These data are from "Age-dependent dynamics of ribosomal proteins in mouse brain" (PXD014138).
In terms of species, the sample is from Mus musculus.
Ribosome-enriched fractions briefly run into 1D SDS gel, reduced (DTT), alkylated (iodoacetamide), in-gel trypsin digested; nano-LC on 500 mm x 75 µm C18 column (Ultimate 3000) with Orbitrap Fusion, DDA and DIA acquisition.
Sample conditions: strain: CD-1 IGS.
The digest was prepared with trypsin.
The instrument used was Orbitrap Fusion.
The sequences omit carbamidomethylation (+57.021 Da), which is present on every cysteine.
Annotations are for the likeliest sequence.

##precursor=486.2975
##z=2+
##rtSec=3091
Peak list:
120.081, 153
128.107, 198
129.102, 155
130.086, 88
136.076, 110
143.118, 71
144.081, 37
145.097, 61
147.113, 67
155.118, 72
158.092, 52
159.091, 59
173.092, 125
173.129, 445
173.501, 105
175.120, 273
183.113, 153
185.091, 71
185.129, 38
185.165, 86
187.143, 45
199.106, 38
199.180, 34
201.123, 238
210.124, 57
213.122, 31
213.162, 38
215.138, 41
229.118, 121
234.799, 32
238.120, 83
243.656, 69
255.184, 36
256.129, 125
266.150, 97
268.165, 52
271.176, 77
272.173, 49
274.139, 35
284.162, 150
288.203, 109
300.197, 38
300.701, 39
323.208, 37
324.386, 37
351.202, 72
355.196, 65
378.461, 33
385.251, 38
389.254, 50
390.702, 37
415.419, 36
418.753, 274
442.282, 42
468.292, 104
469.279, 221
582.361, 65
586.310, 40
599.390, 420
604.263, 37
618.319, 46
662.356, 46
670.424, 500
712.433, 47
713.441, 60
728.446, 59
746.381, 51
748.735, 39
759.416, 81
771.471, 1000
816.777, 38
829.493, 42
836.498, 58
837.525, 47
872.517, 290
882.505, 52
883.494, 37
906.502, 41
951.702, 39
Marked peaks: 145.10 (int. TA-CO) | 158.09 (y1-NH3) | 173.09 (int. TA) | 173.13 (a2) | 175.12 (y1) | 183.11 (b2-H2O) | 185.13 (int. AL) | 187.14 (int. TL-CO) | 199.11 (int. PT) | 201.12 (b2) | 215.14 (int. TL) | 243.66 (y4 2+) | 256.13 (int. TTA-H2O) | 271.18 (y2-NH3) | 274.14 (int. TTA) | 284.16 (b3-H2O) | 288.20 (y2) | 300.20 (y5 2+) | 355.20 (b4-H2O) | 389.25 (y3) | 468.29 (y4-H2O) | 469.28 (y4-NH3) | 582.36 (y5-NH3) | 599.39 (y5) | 670.42 (y6) | 771.47 (y7) | 872.52 (y8)
Rank 1: VTTALPTLR
Confidence in the match: 99%
Could also be: none found
Modifications: none
Molecular formula: C43H78N12O13
Precursor mass error: -0.7 ppm
Explained intensity: 59%
Bonds covered: 8 of 8
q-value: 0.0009
Protein's organism: Mus musculus
Observed mass: 970.580 Da
Residues whose order the peaks leave open: none